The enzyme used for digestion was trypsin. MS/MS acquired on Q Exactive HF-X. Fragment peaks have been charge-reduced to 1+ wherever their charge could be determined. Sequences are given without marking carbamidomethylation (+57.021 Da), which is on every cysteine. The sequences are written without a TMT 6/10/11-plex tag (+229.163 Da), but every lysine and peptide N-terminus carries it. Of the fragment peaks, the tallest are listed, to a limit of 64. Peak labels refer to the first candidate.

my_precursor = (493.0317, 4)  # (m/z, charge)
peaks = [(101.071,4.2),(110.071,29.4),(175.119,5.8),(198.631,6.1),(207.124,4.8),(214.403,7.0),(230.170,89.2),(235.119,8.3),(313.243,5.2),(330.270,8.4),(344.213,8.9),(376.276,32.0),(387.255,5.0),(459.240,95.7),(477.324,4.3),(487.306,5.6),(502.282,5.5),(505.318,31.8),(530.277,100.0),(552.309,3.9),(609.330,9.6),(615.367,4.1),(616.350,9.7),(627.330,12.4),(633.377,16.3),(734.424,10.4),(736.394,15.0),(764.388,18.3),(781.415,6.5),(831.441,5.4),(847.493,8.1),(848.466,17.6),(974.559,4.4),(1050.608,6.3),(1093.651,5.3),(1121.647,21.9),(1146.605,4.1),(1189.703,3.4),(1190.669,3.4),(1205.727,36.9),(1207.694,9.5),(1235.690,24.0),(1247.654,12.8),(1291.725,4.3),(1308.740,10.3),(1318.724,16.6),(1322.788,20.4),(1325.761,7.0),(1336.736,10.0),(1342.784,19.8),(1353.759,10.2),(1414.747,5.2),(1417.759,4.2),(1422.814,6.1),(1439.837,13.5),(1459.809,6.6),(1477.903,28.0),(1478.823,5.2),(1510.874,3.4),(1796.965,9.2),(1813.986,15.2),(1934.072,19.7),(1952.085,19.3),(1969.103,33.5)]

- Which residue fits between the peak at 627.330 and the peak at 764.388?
  The residue matching the gap of 137.058 is histidine (H), residue mass 137.059.

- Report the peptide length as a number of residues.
  11 residues.

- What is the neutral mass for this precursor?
  By the relation M = (m/z − 1.00728) × 4, M is 1968.098 Da.

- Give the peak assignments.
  {"376.276": "y1", "505.318": "y2", "633.377": "y3", "734.424": "y4", "848.466": "y5", "1205.727": "y6", "1342.784": "y7", "1439.837": "y8", "1510.874": "y9", "344.213": "b1", "459.240": "b2", "530.277": "b3", "627.330": "b4", "764.388": "b5", "1121.647": "b6", "1235.690": "b7", "1336.736": "b8", "487.306": "y2-H2O", "615.367": "y3-H2O", "616.350": "y3-NH3", "831.441": "y5-NH3", "1325.761": "y7-NH3", "1422.814": "y8-NH3", "1318.724": "b8-H2O", "502.282": "a3", "736.394": "a5", "1093.651": "a6", "1207.694": "a7", "1308.740": "a8", "1969.103": "precursor", "207.124": "int. PH-CO", "235.119": "int. PH", "101.071": "imm(Q)", "110.071": "imm(H)", "230.170": "tag ion"}

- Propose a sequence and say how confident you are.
  NDAPHKNTQEK, very strong

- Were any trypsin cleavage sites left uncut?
  1: after K6.

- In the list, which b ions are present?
  b1, b2, b3, b4, b5, b6, b7 and b8.

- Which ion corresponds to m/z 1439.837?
  At m/z 1439.837 the ion is y8, which denotes the last 8 residues (PHKNTQEK), charge 1+.

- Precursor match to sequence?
  Theory gives m/z 493.0322; the error is then -1.0 ppm.